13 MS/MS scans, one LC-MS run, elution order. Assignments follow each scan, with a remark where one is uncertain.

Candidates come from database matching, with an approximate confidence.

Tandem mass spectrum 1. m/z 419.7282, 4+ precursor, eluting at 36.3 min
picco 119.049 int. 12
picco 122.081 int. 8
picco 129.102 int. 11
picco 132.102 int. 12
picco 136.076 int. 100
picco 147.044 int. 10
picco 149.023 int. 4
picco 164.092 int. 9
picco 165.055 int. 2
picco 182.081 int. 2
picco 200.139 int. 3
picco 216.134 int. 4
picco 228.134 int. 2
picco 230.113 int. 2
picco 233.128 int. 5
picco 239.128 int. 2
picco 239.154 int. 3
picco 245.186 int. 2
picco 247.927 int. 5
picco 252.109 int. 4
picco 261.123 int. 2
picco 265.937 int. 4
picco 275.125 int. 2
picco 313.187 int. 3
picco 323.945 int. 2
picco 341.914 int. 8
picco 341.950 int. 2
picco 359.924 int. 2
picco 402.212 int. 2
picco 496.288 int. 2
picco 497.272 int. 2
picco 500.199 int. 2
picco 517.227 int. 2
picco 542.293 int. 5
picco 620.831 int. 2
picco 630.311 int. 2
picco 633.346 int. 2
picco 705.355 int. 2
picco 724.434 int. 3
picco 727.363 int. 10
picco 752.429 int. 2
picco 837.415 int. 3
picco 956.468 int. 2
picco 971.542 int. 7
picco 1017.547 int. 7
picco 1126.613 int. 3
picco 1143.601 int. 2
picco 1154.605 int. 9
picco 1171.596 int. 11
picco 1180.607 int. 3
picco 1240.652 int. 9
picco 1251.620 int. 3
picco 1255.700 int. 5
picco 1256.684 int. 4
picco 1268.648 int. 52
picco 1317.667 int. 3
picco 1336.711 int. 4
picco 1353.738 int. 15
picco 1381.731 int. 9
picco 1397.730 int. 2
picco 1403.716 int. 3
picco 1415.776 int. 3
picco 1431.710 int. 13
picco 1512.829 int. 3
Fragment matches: {"132.102": "y1", "245.186": "y2", "496.288": "y4", "633.346": "y5", "971.542": "y8", "1415.776": "y12", "1512.829": "y13", "261.123": "b2", "705.355": "b6", "1180.607": "b10", "1317.667": "b11", "1431.710": "b12", "230.113": "b4-NH3^2", "233.128": "a2", "1403.716": "a12", "313.187": "int. PSK", "517.227": "int. QHHN", "542.293": "int. PSKTQ", "727.363": "int. PLQHHN", "136.076": "imm Y"}
Shortlist:
1. YPSKTQPLQHHNLL - 0.99
Mods: none; Elemental formula: C76H118N22O21; Explained intensity: 42%; Order not fixed by the main ion series: S3-Q6, P7-Q9

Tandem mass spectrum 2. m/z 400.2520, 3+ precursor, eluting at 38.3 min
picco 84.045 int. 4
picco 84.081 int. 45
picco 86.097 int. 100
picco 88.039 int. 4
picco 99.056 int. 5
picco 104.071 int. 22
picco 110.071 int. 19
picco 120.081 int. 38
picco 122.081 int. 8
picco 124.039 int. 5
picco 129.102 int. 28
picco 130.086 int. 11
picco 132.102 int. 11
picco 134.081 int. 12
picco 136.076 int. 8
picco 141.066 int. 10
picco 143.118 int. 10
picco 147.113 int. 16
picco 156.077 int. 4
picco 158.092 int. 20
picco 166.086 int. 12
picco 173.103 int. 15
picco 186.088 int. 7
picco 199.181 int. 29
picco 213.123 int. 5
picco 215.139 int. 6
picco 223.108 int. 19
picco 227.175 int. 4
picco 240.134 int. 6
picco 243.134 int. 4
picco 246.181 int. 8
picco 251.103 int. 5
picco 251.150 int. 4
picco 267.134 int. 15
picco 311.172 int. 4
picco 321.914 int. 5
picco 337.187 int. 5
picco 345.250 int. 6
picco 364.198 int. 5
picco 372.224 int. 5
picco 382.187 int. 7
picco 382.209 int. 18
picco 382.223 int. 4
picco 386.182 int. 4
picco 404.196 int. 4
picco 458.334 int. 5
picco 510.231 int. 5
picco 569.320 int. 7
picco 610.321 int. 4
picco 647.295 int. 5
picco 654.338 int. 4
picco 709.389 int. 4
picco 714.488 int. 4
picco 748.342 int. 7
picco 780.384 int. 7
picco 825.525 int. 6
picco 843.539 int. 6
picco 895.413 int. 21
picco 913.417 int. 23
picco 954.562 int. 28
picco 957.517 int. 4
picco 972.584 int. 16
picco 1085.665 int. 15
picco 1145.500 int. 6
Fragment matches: {"147.113": "y1", "246.181": "y2", "345.250": "y3", "458.334": "y4", "714.488": "y6", "1085.665": "y9", "227.175": "b2", "129.102": "y1-H2O", "130.086": "y1-NH3", "825.525": "y7-H2O", "954.562": "y8-H2O", "199.181": "a2", "84.045": "imm E-H2O", "84.081": "imm K-NH3", "86.097": "imm L/I"}
Shortlist:
1. LIEEQKIVVK - 0.99
Mods: none; Elemental formula: C55H99N13O16; Explained intensity: 40%; Order not fixed by the main ion series: Q5-K6

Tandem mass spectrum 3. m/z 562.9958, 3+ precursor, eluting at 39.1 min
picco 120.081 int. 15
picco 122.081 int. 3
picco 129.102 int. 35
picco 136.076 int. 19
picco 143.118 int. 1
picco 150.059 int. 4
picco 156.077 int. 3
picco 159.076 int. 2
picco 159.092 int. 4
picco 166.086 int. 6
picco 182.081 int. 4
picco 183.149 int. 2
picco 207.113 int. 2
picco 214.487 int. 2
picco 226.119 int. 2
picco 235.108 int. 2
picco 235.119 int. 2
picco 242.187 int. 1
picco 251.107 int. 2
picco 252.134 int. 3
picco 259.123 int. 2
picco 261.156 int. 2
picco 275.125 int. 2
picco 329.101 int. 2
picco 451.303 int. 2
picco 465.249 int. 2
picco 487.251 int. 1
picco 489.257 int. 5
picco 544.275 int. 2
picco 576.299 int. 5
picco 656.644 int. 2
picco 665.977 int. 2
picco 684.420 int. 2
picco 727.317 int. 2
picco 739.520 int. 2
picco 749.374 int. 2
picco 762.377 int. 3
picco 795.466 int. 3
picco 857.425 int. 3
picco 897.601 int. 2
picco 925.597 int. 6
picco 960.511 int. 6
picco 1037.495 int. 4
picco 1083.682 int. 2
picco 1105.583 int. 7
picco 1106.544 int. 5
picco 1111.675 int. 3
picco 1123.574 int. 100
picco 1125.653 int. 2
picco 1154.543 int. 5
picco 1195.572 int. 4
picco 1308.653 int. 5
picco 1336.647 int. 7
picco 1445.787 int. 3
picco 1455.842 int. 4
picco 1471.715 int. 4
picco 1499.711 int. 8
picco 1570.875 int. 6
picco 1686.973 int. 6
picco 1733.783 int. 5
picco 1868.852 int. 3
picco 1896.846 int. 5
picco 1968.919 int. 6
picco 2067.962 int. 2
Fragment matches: {"576.299": "y5", "762.377": "y6", "1445.787": "y12", "242.187": "b2", "739.520": "b7", "925.597": "b8", "1111.675": "b9", "1455.842": "b12", "897.601": "a8", "1083.682": "a9", "1686.973": "precursor", "159.092": "imm W"}
Shortlist:
1. LKKKGIAWWTDKNV - 0.90
Mods: none; Elemental formula: C80H127N21O19; Explained intensity: 11%; Order not fixed by the main ion series: L1-K2, K3-A7, T10-K12, N13-V14

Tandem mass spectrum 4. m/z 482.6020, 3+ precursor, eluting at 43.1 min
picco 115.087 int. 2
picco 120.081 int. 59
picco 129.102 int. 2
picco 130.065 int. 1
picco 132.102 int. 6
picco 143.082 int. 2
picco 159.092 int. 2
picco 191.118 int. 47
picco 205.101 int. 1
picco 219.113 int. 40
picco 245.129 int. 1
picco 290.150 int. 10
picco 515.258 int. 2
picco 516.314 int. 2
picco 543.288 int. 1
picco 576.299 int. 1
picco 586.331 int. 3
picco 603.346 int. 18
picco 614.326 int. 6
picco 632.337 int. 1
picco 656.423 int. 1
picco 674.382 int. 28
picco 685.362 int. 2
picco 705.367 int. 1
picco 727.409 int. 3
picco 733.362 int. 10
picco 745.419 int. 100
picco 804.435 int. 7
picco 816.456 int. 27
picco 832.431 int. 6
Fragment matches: none
Shortlist: unidentified
Seems to contain ions of: FAAASREVL, 2+, precursor 482.27. Ions: y1 132.102, b2 219.113, b3 290.150, y4 516.314, y5 603.346, y6 674.382, b7 733.362, y7 745.419, y8 816.456, b8 832.431

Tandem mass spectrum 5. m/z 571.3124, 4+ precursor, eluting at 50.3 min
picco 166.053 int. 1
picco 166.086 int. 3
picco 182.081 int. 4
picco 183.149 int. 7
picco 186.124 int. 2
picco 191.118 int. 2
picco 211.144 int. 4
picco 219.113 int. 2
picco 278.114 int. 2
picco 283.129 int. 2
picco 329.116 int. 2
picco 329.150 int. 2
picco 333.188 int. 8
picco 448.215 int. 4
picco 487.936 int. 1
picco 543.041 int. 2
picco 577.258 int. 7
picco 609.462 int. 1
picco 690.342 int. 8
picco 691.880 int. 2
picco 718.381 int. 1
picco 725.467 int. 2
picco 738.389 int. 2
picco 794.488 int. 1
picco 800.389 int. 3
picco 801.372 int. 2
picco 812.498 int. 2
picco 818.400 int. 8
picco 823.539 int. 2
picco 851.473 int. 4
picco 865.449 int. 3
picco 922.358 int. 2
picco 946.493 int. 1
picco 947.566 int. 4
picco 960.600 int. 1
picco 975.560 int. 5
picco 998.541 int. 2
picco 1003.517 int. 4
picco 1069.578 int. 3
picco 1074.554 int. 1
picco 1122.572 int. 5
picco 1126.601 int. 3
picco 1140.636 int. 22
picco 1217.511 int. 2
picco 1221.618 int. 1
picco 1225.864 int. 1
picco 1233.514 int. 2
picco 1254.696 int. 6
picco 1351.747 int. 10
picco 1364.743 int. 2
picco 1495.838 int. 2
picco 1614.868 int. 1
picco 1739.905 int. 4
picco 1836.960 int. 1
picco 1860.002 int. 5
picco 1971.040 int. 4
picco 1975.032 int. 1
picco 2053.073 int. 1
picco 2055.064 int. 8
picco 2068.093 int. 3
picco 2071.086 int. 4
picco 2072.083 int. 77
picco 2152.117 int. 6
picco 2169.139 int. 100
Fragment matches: {"333.188": "y3", "448.215": "y4", "577.258": "y5", "690.342": "y6", "818.400": "y7", "946.493": "y8", "1003.517": "y9", "1074.554": "y10", "1221.618": "y11", "1860.002": "y16", "1975.032": "y17", "2072.083": "y18", "2169.139": "y19", "543.041": "y19^4", "211.144": "b2", "800.389": "y7-H2O", "801.372": "y7-NH3", "2055.064": "y18-NH3", "2152.117": "y19-NH3", "183.149": "a2", "186.124": "int. GK", "191.118": "int. FA-CO", "219.113": "int. FA", "738.389": "int. PDQQRL"}
Shortlist:
1. IPPDQQRLIFAGKQLEDGRT - 0.99
Mods: none; Elemental formula: C100H164N30O31; Explained intensity: 68%; Order not fixed by the main ion series: Q5-I9, G18-T20

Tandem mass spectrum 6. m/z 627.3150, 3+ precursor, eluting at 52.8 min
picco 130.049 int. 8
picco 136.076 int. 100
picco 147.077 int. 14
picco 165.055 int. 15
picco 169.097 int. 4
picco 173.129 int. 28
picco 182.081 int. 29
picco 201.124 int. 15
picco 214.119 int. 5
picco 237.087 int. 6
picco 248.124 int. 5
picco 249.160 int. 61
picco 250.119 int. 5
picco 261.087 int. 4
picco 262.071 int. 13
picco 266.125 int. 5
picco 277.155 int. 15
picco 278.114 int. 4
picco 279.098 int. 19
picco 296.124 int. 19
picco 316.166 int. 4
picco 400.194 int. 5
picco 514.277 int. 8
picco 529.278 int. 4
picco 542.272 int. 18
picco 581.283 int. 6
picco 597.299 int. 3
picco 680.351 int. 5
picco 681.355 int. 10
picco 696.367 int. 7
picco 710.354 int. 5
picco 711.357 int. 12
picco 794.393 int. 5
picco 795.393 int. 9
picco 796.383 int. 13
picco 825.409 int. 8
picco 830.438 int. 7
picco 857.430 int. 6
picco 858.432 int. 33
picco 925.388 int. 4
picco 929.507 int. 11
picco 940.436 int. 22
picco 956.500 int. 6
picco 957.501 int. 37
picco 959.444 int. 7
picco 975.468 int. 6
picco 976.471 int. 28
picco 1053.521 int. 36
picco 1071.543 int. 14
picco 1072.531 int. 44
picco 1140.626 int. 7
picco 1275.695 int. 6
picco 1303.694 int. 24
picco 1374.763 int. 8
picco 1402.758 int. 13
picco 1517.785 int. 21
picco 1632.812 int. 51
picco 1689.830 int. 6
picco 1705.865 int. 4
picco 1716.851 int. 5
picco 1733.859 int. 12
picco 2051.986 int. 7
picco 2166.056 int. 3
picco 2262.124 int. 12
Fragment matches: {"147.077": "y1", "248.124": "y2", "400.194": "b4", "1140.626": "b11", "1303.694": "b12", "1402.758": "b13", "1517.785": "b14", "1632.812": "b15", "1733.859": "b16", "130.049": "y1-NH3", "796.383": "y14-H2O^2", "858.432": "b16-H2O^2", "1275.695": "a12", "1374.763": "a13", "1705.865": "a16", "136.076": "imm Y"}
Shortlist:
1. GRGEPRFIAVGYVDDTQ - 0.90
Mods: none; Elemental formula: C82H126N24O27; Explained intensity: 34%; Order not fixed by the main ion series: G1-E4, P5-G11
Likely co-fragmented peptide: YIAGHPAFVNY, 2+, precursor 626.31. Ions: y1 182.081, b2 277.155, y2 296.124, b5 542.272, y6 710.354, b8 857.430, b9 956.500, y9 975.468

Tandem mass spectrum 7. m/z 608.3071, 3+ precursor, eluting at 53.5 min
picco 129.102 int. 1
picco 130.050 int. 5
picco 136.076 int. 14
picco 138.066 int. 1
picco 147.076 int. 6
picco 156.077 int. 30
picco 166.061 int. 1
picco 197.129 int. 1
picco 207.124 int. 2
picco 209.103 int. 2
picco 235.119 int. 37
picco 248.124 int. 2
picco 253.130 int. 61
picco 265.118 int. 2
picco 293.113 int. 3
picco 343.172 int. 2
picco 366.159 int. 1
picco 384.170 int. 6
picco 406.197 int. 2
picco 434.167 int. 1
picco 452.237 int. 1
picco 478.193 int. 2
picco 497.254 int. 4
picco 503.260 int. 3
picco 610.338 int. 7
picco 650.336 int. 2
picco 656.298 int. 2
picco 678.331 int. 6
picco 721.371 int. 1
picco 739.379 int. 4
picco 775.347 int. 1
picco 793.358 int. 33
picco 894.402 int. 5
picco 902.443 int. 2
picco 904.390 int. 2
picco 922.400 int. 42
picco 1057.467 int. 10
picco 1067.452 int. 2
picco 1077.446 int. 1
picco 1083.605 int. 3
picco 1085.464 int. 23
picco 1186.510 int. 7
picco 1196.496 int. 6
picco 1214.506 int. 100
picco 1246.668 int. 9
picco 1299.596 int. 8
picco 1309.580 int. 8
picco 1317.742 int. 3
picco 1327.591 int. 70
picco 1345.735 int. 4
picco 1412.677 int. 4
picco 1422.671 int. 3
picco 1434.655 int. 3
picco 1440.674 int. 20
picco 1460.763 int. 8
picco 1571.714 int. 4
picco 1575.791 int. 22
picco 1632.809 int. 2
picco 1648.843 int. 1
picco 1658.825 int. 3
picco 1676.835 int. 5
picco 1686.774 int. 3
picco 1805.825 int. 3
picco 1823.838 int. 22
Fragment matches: {"147.076": "y1", "248.124": "y2", "343.172": "b3", "1083.605": "b10", "1246.668": "b11", "1345.735": "b12", "1460.763": "b13", "1575.791": "b14", "1676.835": "b15", "130.050": "y1-NH3", "1658.825": "b15-H2O", "1317.742": "a12", "1648.843": "a15", "136.076": "imm Y"}
Shortlist:
1. RGEPRFIAVGYVDDTQ - 0.90
Mods: none; Elemental formula: C80H123N23O26; Explained intensity: 13%; Order not fixed by the main ion series: R1-E3, P4-G10
Likely co-fragmented peptide: HARSPEDEYELLMPH, 3+, precursor 608.62. Ions: y1 156.077, b2 209.103, y2 253.130, y3 384.170, b4 452.237, y4 497.254, y5 610.338, b6 678.331, y6 739.379, b7 793.358, y7 902.443, b8 922.400, b9 1085.464, b10 1214.506, b11 1327.591, b12 1440.674, b13 1571.714, y14 1686.774

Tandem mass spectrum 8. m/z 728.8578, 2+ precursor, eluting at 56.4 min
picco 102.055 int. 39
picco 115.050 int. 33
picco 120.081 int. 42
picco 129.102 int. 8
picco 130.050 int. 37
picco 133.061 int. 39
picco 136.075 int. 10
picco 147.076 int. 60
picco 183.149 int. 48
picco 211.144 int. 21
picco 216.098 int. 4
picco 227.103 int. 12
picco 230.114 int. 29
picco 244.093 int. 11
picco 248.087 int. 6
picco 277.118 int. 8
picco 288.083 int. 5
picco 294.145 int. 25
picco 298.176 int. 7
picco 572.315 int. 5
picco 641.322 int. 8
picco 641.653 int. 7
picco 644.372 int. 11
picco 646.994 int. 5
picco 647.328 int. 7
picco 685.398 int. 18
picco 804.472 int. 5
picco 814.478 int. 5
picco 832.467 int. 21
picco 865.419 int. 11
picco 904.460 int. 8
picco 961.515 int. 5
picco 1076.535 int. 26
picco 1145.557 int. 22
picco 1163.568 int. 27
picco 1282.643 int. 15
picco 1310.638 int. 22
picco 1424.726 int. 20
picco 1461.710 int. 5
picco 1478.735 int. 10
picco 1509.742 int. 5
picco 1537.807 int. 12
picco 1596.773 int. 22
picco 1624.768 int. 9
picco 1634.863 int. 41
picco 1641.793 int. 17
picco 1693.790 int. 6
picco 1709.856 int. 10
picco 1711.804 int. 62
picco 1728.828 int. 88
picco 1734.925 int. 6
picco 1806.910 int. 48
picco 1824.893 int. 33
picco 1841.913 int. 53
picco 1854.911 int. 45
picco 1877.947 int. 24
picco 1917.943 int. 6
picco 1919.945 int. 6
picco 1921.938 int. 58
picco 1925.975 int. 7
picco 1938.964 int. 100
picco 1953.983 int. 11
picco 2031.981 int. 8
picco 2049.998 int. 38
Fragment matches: {"147.076": "y1", "294.145": "y2", "572.315": "b5", "685.398": "b6", "832.467": "b7", "961.515": "b8", "1076.535": "b9", "1163.568": "b10", "1310.638": "b11", "130.050": "y1-NH3", "277.118": "y2-NH3", "1145.557": "b10-H2O", "804.472": "a7", "1282.643": "a11", "102.055": "imm E", "120.081": "imm F"}
Shortlist:
1. VSRQTLFEDSFQ - 0.99
Mods: none; Elemental formula: C64H97N17O22; Explained intensity: 27%; Order not fixed by the main ion series: V1-T5
Likely co-fragmented peptide: GGEPLSYTRFSLARQVDGDN, 3+, precursor 728.02. Ions: b2 115.050, y1 133.061, b3 244.093, y2 248.087, y13 1478.735, y14 1641.793, y15 1728.828, y16 1841.913, b17 1877.947, y17 1938.964, b19 2049.998

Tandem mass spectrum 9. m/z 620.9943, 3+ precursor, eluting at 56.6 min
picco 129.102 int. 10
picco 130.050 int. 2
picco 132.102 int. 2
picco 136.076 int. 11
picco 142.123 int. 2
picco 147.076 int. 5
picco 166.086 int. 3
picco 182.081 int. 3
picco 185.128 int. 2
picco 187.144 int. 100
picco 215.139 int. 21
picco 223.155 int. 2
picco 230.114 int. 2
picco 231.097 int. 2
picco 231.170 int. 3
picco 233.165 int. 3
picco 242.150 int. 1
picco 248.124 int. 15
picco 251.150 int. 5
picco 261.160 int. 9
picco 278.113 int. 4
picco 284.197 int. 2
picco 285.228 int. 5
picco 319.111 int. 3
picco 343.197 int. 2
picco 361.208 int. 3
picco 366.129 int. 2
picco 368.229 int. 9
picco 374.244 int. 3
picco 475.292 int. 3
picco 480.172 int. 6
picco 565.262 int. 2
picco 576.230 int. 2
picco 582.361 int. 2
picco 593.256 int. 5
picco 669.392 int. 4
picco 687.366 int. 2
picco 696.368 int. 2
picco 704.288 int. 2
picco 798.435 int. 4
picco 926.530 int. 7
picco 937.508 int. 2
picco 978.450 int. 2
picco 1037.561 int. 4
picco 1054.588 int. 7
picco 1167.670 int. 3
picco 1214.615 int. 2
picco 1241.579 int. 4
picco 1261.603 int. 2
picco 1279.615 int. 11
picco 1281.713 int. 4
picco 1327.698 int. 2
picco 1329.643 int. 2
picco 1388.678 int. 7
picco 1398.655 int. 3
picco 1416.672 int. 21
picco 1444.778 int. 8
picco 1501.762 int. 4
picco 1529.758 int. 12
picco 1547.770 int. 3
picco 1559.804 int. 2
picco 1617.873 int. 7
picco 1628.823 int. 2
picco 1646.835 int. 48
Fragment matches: {"231.170": "y2", "368.229": "y3", "582.361": "y5", "669.392": "y6", "798.435": "y7", "926.530": "y8", "1054.588": "y9", "1167.670": "y10", "1281.713": "y11", "1444.778": "y12", "1559.804": "y13", "1646.835": "y14", "215.139": "b2", "1279.615": "b11", "1037.561": "y9-NH3", "1628.823": "y14-H2O", "1261.603": "b11-H2O", "187.144": "a2", "223.155": "int. LH-CO", "242.150": "int. IQ", "251.150": "int. LH", "278.113": "int. YN", "366.129": "int. SDY", "480.172": "int. SDYN", "136.076": "imm Y"}
Shortlist:
1. TLSDYNIQKESTLHLV - 0.99
Mods: none; Elemental formula: C82H133N21O28; Explained intensity: 62%; Order not fixed by the main ion series: T1-L2, T12-L13, L15-V16

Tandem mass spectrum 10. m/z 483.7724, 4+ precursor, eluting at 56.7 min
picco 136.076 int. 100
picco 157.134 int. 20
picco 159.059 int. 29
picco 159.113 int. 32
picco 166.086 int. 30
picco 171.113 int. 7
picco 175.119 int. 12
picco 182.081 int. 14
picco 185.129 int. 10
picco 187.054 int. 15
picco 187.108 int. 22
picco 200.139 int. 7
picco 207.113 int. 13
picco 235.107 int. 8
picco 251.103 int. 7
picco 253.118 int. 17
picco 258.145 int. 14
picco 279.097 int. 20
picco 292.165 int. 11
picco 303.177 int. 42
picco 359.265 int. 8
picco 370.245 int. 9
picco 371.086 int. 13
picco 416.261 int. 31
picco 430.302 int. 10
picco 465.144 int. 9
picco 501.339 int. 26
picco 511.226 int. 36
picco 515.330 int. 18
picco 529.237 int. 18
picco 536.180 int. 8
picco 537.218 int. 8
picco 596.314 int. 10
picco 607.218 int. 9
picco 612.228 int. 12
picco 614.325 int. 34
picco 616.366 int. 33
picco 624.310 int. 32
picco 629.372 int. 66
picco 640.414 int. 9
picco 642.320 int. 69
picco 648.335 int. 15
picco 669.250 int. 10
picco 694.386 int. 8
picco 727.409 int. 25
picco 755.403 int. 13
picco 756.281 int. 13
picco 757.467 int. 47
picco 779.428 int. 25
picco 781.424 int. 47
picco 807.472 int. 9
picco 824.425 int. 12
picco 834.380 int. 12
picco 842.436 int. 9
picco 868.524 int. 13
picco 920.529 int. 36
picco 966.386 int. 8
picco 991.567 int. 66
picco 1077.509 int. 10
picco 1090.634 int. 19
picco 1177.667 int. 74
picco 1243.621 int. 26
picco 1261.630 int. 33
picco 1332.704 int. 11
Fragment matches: {"175.119": "y1", "303.177": "y3", "416.261": "y4", "515.330": "y5", "629.372": "y6", "757.467": "y7", "920.529": "y8", "991.567": "y9", "1090.634": "y10", "1177.667": "y11", "529.237": "b4", "642.320": "b5", "755.403": "b6", "842.436": "b7", "511.226": "b4-H2O", "624.310": "b5-H2O", "824.425": "b7-H2O", "614.325": "a5", "727.409": "a6", "159.113": "int. SV-CO", "171.113": "int. VA", "187.108": "int. SV", "207.113": "int. AY-CO", "235.107": "int. AY", "258.145": "int. SVA", "292.165": "int. YK", "136.076": "imm Y"}
Shortlist:
1. EERNLLSVAYKNVIGAR - 0.99
Mods: none; Elemental formula: C84H142N26O26; Explained intensity: 60%; Order not fixed by the main ion series: E1-N4, G15-A16

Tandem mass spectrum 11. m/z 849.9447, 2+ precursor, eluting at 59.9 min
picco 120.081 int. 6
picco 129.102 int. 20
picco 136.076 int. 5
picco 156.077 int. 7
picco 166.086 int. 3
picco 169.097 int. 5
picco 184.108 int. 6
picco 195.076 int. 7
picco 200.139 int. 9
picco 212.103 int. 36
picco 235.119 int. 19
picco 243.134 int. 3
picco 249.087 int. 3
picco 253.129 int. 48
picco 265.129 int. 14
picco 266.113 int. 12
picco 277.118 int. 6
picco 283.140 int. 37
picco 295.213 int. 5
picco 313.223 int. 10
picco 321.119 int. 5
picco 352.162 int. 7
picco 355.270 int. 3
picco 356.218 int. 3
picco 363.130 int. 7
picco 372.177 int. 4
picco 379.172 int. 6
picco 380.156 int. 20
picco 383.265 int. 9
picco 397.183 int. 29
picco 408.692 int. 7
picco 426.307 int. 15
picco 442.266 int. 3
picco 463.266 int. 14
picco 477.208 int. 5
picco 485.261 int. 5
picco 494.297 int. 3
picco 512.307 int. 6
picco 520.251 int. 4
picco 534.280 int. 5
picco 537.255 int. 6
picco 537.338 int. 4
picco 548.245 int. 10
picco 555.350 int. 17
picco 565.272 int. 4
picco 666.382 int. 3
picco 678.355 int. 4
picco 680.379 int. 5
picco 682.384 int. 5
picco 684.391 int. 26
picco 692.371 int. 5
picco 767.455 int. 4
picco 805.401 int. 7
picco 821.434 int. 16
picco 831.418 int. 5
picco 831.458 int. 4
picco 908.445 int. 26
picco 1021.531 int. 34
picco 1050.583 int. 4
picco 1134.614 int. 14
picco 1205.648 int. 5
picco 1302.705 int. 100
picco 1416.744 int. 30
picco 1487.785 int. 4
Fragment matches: {"156.077": "y1", "253.129": "y2", "463.266": "y4", "692.371": "y7", "908.445": "y9", "1021.531": "y10", "1134.614": "y11", "1205.648": "y12", "1302.705": "y13", "1416.744": "y14", "1487.785": "y15", "212.103": "b2", "283.140": "b3", "397.183": "b4", "565.272": "b6", "678.355": "b7", "235.119": "y2-H2O", "195.076": "b2-NH3", "265.129": "b3-H2O", "266.113": "b3-NH3", "379.172": "b4-H2O", "380.156": "b4-NH3", "477.208": "b5-NH3", "548.245": "b6-NH3", "184.108": "a2", "169.097": "int. PA"}
Shortlist:
1. NPANPAILSEASAPIPH - 0.99
Mods: none; Elemental formula: C75H119N21O24; Explained intensity: 65%; Order not fixed by the main ion series: N1-P2, S9-E10, A11-A13, P14-I15

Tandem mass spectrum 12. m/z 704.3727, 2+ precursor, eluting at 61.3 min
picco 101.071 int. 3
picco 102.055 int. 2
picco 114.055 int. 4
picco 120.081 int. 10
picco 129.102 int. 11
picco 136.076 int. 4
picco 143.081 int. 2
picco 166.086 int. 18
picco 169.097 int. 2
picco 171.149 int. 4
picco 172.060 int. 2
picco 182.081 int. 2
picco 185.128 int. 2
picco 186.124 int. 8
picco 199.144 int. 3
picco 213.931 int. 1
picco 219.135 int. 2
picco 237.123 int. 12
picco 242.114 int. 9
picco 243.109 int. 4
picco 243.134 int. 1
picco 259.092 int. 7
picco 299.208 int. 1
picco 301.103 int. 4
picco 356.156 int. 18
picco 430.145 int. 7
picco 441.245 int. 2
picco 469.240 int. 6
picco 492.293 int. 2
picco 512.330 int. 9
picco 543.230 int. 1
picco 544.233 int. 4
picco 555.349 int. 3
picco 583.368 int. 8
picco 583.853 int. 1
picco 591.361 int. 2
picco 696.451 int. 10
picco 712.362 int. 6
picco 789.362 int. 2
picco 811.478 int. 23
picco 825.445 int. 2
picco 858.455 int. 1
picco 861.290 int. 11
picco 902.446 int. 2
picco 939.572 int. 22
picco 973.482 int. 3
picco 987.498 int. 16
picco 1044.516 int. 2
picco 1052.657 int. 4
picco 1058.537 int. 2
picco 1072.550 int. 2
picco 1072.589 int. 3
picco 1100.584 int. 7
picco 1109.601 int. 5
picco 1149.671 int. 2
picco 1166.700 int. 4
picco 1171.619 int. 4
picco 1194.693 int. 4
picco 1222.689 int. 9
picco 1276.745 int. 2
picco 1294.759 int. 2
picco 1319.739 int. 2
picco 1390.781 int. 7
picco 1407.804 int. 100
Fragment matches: {"166.086": "y1", "237.123": "y2", "199.144": "b2", "555.349": "b5", "858.455": "b8", "987.498": "b9", "1100.584": "b10", "1171.619": "b11", "171.149": "a2", "1072.589": "a10", "102.055": "imm E", "120.081": "imm F"}
Shortlist:
1. VVKDLSSEELAAF - 0.99
Mods: none; Elemental formula: C63H102N14O22; Explained intensity: 19%; Order not fixed by the main ion series: K3-L5, S6-E8

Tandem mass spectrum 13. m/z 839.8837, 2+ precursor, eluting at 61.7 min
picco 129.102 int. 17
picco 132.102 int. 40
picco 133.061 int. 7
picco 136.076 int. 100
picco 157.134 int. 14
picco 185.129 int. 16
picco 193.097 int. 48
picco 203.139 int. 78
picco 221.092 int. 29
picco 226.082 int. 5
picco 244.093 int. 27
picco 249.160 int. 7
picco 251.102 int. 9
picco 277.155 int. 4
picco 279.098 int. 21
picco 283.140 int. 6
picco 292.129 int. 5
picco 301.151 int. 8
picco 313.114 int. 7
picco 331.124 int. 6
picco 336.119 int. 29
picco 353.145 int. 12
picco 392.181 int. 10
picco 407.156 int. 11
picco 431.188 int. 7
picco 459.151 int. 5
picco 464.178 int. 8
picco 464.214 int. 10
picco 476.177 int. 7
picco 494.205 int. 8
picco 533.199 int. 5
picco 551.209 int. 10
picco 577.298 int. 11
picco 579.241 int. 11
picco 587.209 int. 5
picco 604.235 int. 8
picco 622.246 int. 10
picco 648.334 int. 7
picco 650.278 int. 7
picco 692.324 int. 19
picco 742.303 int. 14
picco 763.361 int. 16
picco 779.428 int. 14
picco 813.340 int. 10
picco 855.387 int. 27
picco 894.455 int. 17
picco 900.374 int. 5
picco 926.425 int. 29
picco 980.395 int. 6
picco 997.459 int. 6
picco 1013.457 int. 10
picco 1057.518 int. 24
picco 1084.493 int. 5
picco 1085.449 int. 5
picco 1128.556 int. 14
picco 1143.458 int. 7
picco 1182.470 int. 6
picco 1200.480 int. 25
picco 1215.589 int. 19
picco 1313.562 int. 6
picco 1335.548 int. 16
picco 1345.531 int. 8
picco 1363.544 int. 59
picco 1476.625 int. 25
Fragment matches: {"132.102": "y1", "203.139": "y2", "779.428": "y7", "894.455": "y8", "1057.518": "y9", "1128.556": "y10", "1215.589": "y11", "221.092": "b2", "336.119": "b3", "464.178": "b4", "551.209": "b5", "622.246": "b6", "1085.449": "b10", "1200.480": "b11", "1363.544": "b12", "1476.625": "b13", "185.129": "y2-H2O", "533.199": "b5-H2O", "604.235": "b6-H2O", "1182.470": "b11-H2O", "1345.531": "b12-H2O", "193.097": "a2", "1335.548": "a12", "244.093": "int. DQ", "249.160": "int. YI-CO", "251.102": "int. YD-CO", "277.155": "int. YI", "279.098": "int. YD", "301.151": "int. DGK", "313.114": "int. DQS-H2O", "331.124": "int. DQS", "392.181": "int. DYI", "407.156": "int. YDQ", "464.214": "int. YDGK", "136.076": "imm Y"}
Shortlist:
1. GYDQSAYDGKDYIAL - 0.99
Mods: none; Elemental formula: C75H107N17O27; Explained intensity: 71%; Order not fixed by the main ion series: G1-Y2, G9-K10

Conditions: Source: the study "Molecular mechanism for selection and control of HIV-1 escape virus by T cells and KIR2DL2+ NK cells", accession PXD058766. The study's record names Homo sapiens and Human immunodeficiency virus 1. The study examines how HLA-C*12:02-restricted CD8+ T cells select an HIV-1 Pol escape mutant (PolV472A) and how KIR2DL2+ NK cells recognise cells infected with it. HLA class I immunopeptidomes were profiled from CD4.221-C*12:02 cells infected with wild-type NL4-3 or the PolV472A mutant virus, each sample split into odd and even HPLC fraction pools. Take into account that no protease digestion was applied to these peptides. Data were collected on Q Exactive HF.